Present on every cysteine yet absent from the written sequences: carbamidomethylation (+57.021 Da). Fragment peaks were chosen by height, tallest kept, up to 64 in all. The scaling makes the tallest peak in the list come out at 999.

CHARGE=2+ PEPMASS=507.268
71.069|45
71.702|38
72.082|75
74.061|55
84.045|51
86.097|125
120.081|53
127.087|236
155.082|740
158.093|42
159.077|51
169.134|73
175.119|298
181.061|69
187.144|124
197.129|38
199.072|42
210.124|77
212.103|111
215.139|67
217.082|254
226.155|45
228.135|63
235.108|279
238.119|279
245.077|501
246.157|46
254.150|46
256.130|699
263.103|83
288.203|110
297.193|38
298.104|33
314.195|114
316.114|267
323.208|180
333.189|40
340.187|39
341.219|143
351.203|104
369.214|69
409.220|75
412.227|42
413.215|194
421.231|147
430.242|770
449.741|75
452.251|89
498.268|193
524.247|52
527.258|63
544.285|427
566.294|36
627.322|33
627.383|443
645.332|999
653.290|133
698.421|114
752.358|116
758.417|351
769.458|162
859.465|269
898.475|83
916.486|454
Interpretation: PGTLTNPSAR
Confidence: 90%
Lower-ranked matches: none in contention
PTMs: none; Molecular formula: C42H72N14O15; Bond coverage: 9 of 9; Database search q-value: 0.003; Source protein: Small ribosomal subunit protein uS2 (rps2, Q6LZG2); Location: 99-108; Precursor neutral mass: 1012.521 Da; Cleavage: one end was not made by the enzyme
Fragment annotation: {"74.061": "Imm-T", "86.097": "Imm-L/I", "127.087": "a_2", "155.082": "b_2", "158.093": "y_1-NH3", "159.077": "internal GT", "175.119": "y_1", "187.144": "internal TL-CO", "197.129": "internal TL-H2O", "212.103": "internal NP", "215.139": "internal TL", "228.135": "a_3", "238.119": "b_3-H2O", "246.157": "y_2", "256.130": "b_3", "333.189": "y_3", "341.219": "a_4", "351.203": "b_4-H2O", "369.214": "b_4", "412.227": "y_4-H2O", "413.215": "y_4-NH3", "421.231": "y_8-H2O^2", "430.242": "y_4", "449.741": "y_9-H2O^2", "452.251": "b_5-H2O", "498.268": "prec-H2O^2", "527.258": "y_5-NH3", "544.285": "y_5", "566.294": "b_6-H2O", "627.322": "y_6-H2O", "645.332": "y_6", "758.417": "y_7", "859.465": "y_8", "898.475": "y_9-H2O", "916.486": "y_9"}

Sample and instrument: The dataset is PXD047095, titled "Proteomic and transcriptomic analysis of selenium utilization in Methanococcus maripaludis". The sample was taken from Methanococcus maripaludis. Experimental condition: strain: JJ (DSM 2067); genome: CP026606; material: cells; medium: McSe medium. The proteins were cleaved with trypsin. Instrument used: Q Exactive. Fragmentation used: HCD.